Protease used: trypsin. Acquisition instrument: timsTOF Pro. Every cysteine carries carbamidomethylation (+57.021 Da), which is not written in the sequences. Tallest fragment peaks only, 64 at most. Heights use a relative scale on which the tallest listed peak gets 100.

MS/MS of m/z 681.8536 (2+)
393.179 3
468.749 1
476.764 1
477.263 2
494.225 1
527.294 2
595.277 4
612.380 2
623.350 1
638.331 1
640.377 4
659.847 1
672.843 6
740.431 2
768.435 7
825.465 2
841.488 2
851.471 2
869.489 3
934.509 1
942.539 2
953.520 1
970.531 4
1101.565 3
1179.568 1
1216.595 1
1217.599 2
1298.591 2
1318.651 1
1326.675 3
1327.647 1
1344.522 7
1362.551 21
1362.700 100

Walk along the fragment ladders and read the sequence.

Precursor record: m/z 681.8536 | charge 2+ | neutral mass 1361.693 Da.

We read the y series from the C-terminus, starting from water plus a proton (19.018):
y ion 393.179: +374.161 = an unread stretch
y ion 494.225: +101.046 = T
y ion 595.277: +101.052 = T
Spacing between the final y ion and MH+: 767.42 = an unread stretch

The b ions, taken from the N-terminus, build up from a proton (1.007):
b ion 527.294: +526.287 = an unread stretch
b ion 640.377: +113.083 = L/I
b ion 768.435: +128.058 = Q
b ion 869.489: +101.054 = T
b ion 970.531: +101.042 = T
b ion 1101.565: +131.034 = M
b ion 1216.595: +115.030 = D
Last b ion to MH+ minus water: 128.09 = K

Sequence with mass gaps: [526.287 Da]LQTTMDK. Leu and Ile weigh the same, so both are written L.

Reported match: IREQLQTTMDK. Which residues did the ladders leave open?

The gap of 526.287 is IREQ, calculated 526.286.
Its calculated mass is 1361.697 Da, and the precursor gives 1361.693.

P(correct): 99%
What each peak is:
ion	m/z
y3	393.179
y4	494.225
y5	595.277
b4	527.294
b5	640.377
b6	768.435
b7	869.489
b8	970.531
b9	1101.565
b10	1216.595
b5-NH3	623.350
b7-H2O	851.471
b8-H2O^2+	476.764
a5	612.380
a7	841.488
a8	942.539
p-H2O^2+	672.843
p	1362.700
b10 13C	1217.599